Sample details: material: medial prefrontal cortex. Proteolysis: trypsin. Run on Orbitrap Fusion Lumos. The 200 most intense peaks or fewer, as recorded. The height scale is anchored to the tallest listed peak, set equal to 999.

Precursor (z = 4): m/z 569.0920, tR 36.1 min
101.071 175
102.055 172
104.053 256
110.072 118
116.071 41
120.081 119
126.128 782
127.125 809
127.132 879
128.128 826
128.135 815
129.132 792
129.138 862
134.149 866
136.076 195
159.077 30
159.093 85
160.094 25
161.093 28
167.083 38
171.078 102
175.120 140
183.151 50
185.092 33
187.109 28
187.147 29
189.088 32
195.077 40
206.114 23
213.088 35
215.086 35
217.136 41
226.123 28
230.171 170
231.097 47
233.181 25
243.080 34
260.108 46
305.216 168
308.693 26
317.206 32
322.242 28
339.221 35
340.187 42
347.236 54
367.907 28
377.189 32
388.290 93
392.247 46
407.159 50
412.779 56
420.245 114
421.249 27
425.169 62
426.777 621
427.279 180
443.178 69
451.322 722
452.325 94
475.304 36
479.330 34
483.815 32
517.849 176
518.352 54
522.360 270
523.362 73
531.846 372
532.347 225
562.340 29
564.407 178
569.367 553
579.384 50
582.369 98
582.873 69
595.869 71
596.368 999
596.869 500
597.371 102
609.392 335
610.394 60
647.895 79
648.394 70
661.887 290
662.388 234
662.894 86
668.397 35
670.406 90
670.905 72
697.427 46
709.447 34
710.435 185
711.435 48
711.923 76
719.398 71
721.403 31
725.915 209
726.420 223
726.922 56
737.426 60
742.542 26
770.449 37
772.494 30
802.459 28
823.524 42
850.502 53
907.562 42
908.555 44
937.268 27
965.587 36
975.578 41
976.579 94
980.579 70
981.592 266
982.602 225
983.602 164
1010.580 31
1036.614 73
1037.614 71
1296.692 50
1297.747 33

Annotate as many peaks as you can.
596.368 -> b5++, 127.132 -> reporter, 134.149 -> reporter, 129.138 -> reporter, 128.128 -> reporter, 128.135 -> reporter, 127.125 -> reporter, 129.132 -> reporter, 126.128 -> reporter, 451.322 -> y1+, 426.777 -> b2++, 596.869 -> b5++ isotope, 531.846 -> b4++, 609.392 -> y3+, 661.887 -> b6++, 522.360 -> y2+, 104.053 -> immonium M, 662.388 -> b6++ isotope, 532.347 -> b4++ isotope, 726.420 -> b7++ isotope, 725.915 -> b7++, 710.435 -> y4+, 427.279 -> b2++ isotope, 101.071 -> immonium Q, 102.055 -> immonium E, 305.216 -> intact tag, 420.245 -> b1+, 171.078 -> TS-H2O internal, 597.371 -> b5++ 2nd isotope, 452.325 -> y1+ isotope, 662.894 -> b6++ 2nd isotope, 523.362 -> y2+ isotope, 610.394 -> y3+ isotope, 726.922 -> b7++ 2nd isotope, 711.435 -> y4+ isotope, 392.247 -> a1+, 260.108 -> MQ internal, 823.524 -> y5+, 340.187 -> PIE internal, 475.304 -> b3++, 189.088 -> TS internal, 159.077 -> SA internal, 772.494 -> K[+304.2071]PIE internal, 161.093 -> TS-CO internal, 421.249 -> b1+ isotope

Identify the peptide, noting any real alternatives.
{"[+304.2071]-DK[+304.2071]PIEMQLTSAK[+304.2071]": 0.99}